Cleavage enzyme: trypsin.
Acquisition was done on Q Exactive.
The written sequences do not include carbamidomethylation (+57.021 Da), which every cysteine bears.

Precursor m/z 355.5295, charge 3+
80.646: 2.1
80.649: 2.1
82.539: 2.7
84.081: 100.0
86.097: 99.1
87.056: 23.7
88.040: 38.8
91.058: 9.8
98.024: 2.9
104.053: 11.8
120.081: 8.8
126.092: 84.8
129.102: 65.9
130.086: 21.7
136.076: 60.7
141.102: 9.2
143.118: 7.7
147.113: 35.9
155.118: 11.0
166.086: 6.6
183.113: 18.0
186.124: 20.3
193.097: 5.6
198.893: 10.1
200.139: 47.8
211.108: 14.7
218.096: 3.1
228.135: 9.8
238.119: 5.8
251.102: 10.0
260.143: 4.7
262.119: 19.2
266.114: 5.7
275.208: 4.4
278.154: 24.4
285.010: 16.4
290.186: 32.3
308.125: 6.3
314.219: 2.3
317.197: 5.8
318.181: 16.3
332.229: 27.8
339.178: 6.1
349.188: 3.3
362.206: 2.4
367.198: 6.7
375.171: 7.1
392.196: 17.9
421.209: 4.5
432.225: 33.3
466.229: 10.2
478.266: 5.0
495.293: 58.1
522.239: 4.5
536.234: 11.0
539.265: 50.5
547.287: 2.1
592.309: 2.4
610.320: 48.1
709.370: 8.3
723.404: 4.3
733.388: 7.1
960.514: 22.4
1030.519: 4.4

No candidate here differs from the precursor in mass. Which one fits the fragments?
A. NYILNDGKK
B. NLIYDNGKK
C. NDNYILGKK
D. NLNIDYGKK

Option D, NLNIDYGKK. Count the b and y ions that match: 3 for A, 4 for B, 3 for C and 8 for D.

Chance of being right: 99%
Assignments:
- 84.081: immonium K-NH3
- 86.097: immonium L/I
- 87.056: a1
- 88.040: immonium D
- 129.102: y1-H2O
- 130.086: y1-NH3
- 136.076: immonium Y
- 147.113: y1
- 200.139: a2
- 211.108: b2-NH3
- 228.135: b2
- 275.208: y2
- 314.219: y3-H2O
- 332.229: y3
- 349.188: int(YGK)
- 362.206: y6(2+)
- 478.266: y4-NH3
- 495.293: y4
- 592.309: y5-H2O
- 610.320: y5
- 723.404: y6